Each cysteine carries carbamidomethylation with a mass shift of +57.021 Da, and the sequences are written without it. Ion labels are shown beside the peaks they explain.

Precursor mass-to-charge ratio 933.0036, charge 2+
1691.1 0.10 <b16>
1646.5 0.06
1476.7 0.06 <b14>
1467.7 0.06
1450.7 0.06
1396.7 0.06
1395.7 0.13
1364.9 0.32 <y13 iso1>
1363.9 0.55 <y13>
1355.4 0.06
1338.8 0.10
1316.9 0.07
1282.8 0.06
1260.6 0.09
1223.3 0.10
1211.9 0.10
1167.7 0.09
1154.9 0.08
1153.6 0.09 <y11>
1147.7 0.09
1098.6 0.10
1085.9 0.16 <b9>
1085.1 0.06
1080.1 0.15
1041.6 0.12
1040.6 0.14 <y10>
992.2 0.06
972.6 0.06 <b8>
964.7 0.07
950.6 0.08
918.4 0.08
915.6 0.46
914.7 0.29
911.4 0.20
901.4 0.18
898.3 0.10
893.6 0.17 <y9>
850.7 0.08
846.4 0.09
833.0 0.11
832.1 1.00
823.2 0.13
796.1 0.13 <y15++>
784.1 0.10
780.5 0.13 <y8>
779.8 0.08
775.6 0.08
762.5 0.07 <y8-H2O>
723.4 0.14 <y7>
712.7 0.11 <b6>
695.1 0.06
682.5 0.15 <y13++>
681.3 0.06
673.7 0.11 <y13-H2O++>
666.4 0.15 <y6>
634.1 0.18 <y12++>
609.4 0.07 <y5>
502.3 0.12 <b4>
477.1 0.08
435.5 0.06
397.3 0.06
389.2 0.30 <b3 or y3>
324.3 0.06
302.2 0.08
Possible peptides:
  (+26)-TFNLPLLM(ox)LGGGGYTIR (85%)
  something unlisted (15%)
Precursor mass error: +0.5 ppm | Intensity explained: 38% | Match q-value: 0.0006 | From protein: Histone deacetylase 2 (HDAC2, Q92769) | Protein positions: 291-307 | Neutral mass: 1863.993 Da | Order not shown by the fragments: T1-F2, N3-L4, G13-Y14, T15-I16

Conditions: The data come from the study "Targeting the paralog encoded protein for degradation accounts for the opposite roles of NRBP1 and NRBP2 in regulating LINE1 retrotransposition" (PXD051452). The sample was sourced from Homo sapiens. Sample details: strain: MCF-7; material: cells; extract: immunoprecipitate, in-gel trypsin digest. The proteins underwent trypsin digestion. Low-resolution MS/MS; allow 0.5 m/z on fragment masses.